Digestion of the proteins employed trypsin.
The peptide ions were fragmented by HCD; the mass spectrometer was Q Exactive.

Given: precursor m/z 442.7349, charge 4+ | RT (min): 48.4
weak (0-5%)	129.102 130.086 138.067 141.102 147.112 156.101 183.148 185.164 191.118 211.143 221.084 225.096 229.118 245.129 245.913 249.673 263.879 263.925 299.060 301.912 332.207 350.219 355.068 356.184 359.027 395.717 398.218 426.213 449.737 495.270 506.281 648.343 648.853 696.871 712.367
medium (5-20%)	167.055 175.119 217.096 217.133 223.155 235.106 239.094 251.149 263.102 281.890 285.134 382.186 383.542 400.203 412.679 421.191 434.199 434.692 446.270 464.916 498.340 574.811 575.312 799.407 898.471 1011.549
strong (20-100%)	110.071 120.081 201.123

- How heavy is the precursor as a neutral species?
  From (m/z − 1.00728) × 4 we get 1766.910 Da.

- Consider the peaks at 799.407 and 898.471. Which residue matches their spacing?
  The separation is 99.064, consistent with valine (V) at residue mass 99.068.

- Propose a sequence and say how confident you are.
  1. FDIPFHLVSHEGLTR [99%]

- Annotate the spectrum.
  110.071 → imm(H)
120.081 → imm(F)
175.119 → y1
183.148 → int(IP-CO)
201.123 → int(DI-CO)
211.143 → int(IP)
217.133 → int(PF-CO)
223.155 → int(HL-CO)
225.096 → int(SH)
229.118 → int(DI)
235.106 → a2
245.129 → int(PF)
251.149 → int(HL)
263.102 → b2
285.134 → int(FH)
350.219 → int(HLV)
382.186 → int(PFH)
383.542 → y10+++
398.218 → int(FHL)
400.203 → y7++
446.270 → y4
449.737 → y8++
464.916 → y12+++
495.270 → int(IPFH)
506.281 → y9++
574.811 → y10++
575.312 → y5
648.343 → y11++
696.871 → y12++
712.367 → y6
799.407 → y7
898.471 → y8
1011.549 → y9

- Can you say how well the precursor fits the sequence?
  A theoretical m/z of 442.7349 puts the error at +0.1 ppm.

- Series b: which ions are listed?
  b2.